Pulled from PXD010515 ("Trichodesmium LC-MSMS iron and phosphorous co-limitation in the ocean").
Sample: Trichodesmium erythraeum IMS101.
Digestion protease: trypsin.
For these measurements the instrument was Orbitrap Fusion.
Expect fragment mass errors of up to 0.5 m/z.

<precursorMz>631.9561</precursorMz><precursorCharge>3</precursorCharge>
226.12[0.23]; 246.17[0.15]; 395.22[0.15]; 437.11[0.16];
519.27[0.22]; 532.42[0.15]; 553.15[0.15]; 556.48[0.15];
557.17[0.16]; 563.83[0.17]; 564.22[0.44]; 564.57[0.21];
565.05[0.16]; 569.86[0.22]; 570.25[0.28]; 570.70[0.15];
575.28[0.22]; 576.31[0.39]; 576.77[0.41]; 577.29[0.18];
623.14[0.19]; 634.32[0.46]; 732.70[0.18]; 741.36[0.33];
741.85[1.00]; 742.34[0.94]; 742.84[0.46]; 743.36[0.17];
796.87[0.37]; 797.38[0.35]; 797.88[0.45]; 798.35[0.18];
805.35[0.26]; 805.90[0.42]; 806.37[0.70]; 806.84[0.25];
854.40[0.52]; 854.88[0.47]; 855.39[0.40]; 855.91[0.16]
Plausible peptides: unknown
Precursor neutral mass: 1892.846 Da